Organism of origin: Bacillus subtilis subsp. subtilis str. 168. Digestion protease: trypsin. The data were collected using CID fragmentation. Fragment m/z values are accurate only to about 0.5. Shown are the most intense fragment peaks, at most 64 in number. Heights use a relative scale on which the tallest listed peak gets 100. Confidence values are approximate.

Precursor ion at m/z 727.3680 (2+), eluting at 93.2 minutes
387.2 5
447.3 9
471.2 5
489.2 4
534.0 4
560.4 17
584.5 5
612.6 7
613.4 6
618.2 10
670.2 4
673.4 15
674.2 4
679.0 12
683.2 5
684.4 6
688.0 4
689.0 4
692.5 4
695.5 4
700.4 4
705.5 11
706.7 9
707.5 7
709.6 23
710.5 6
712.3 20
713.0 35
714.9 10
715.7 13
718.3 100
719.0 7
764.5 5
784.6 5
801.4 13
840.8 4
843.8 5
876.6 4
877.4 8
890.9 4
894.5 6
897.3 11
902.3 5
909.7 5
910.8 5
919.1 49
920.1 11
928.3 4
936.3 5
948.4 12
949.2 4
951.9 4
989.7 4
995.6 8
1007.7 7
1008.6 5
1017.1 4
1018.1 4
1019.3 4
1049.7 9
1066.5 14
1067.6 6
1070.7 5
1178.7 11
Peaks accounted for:
* 447.3 = y3
* 560.4 = y4
* 673.4 = y5
* 801.4 = y6
* 948.4 = y7
* 1049.7 = y8
* 1178.7 = y9
* 894.5 = b7
* 1007.7 = b8
* 784.6 = y6-NH3
* 387.2 = b3-H2O
* 489.2 = b4-NH3
* 876.6 = b7-H2O
* 877.4 = b7-NH3
* 718.3 = p-H2O^2
* 674.2 = y5 13C
* 949.2 = y7 13C
* 1008.6 = b8 13C
Suggested sequence: QFETFQILNE(+57.02)K - 0.70
Precursor neutral mass: 1452.721 Da